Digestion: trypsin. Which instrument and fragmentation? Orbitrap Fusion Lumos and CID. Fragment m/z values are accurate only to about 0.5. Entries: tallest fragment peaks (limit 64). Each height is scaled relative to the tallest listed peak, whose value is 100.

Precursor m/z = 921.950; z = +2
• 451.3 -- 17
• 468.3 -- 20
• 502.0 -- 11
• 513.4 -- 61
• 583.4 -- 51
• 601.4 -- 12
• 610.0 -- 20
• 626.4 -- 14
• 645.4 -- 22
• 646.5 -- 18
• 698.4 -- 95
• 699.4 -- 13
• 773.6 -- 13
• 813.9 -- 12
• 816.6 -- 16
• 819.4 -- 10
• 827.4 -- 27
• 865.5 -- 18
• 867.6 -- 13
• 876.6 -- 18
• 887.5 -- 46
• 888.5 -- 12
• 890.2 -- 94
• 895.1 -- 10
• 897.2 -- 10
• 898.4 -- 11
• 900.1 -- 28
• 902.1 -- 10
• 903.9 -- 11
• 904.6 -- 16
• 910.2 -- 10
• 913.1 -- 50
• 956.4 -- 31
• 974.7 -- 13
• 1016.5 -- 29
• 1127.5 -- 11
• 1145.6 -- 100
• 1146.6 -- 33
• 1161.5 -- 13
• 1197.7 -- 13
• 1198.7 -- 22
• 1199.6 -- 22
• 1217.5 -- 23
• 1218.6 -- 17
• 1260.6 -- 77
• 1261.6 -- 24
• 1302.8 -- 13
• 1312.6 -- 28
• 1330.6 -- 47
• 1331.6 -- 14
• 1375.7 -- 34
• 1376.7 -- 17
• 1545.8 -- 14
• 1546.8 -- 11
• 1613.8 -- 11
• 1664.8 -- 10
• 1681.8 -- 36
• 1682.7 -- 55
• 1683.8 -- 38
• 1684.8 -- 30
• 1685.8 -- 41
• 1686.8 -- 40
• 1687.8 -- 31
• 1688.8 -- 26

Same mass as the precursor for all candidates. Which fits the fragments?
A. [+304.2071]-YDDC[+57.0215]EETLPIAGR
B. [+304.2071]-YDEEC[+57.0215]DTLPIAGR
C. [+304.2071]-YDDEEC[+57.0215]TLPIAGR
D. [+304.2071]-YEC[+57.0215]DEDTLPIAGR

Choice C ([+304.2071]-YDDEEC[+57.0215]TLPIAGR). Matched b and y fragment ions: 10 for A, 9 for B, 14 for C and 6 for D.

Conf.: very strong, 99%
Ions assigned: 1145.6 [y10] | 698.4 [b3] | 1260.6 [y11] | 513.4 [y5] | 583.4 [b2] | 913.1 [parent-H2O^2] | 1330.6 [b8] | 887.5 [y8] | 1375.7 [y12] | 1146.6 [y10 iso1] | 956.4 [b5] | 1016.5 [y9] | 1312.6 [b8-H2O] | 827.4 [b4] | 1261.6 [y11 iso1] | 1217.5 [b7] | 1199.6 [b7-H2O] | 468.3 [b1] | 1376.7 [y12 iso1] | 1218.6 [b7 iso1] | 626.4 [y6] | 1331.6 [b8 iso1] | 699.4 [b3 iso1] | 888.5 [y8 iso1] | 1127.5 [y10-H2O]